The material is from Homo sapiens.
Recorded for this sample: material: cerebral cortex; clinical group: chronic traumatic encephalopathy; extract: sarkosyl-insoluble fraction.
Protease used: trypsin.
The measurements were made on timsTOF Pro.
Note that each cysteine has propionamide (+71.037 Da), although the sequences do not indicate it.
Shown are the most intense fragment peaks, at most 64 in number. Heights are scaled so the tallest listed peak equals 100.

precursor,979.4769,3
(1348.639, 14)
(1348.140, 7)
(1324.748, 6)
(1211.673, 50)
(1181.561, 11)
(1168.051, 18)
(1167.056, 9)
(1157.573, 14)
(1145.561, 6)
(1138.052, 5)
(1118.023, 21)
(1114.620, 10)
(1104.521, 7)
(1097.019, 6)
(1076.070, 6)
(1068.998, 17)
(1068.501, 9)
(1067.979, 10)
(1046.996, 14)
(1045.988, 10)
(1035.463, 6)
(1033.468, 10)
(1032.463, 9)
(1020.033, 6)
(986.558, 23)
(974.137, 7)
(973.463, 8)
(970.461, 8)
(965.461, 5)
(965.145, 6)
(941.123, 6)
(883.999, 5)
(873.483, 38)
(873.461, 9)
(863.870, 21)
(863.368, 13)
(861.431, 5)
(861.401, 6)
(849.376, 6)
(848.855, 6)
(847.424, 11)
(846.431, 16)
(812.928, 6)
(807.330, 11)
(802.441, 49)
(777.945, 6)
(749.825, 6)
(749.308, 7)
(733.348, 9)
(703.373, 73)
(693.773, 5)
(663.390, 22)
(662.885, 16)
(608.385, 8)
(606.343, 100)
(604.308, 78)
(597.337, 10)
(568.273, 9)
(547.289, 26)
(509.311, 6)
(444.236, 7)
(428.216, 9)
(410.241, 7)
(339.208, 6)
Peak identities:
mz,ion
547.289,y6
604.308,y7 +G
703.373,y8 +V
802.441,y9 +V
873.483,y10 +A
986.558,y11 +I
1114.620,y12 +Q
1211.673,y13 +P
606.343,y13²⁺
1324.748,y14 +L
662.885,y14²⁺
1045.988,y21²⁺
1138.052,y23²⁺ +AI
1181.561,y24²⁺ +S
1348.140,y27²⁺ +DAF
428.216,b4
733.348,b7 +FSA
846.431,b8 +I
1145.561,b11 +GQN
597.337,y13-H2O²⁺
973.463,prec-H2O³⁺
410.241,int PQIA
509.311,int PQIAV
663.390,y14²⁺ M+1
1348.639,y27²⁺ M+1
Likeliest peptide: LQDAFSAIGQNADLDLPQIAVVGGQSAGK + an iron(III) ion in place of three protons (+52.911 Da) (site open)
Est. probability: 0.90
Species: Homo sapiens | Observed mass: 2935.409 Da